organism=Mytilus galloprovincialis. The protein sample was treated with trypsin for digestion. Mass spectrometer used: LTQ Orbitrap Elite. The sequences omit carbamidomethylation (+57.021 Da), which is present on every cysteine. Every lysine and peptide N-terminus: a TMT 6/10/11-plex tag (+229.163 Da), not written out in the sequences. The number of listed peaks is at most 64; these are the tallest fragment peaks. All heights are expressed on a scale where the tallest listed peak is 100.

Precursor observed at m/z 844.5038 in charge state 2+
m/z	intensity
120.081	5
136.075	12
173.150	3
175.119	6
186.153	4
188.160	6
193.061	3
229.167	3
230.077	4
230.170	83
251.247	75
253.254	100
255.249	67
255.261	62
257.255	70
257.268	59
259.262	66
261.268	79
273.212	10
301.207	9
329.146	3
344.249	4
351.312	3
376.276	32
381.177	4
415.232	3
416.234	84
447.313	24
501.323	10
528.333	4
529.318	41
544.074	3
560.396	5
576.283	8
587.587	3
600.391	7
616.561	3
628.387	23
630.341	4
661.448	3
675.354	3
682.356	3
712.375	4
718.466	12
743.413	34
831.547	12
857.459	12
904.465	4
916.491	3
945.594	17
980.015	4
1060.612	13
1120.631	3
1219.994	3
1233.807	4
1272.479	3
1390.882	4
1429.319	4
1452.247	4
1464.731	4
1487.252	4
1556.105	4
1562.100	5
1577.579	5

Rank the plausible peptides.
ADLVN[Deamidated]NLGTIAK [0.99]

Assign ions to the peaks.
mz,ion
230.17,intact tag
273.21,a1
301.21,b1
329.15,VN[Deamidated]N internal
376.28,y1
416.23,b2
447.31,y2
501.32,a3
529.32,b3
560.40,y3
600.39,a4
628.39,b4
661.45,y4
718.47,y5
743.41,b5
831.55,y6
857.46,b6
945.59,y7
1060.61,y8

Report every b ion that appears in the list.
b1, b2, b3, b4, b5 and b6.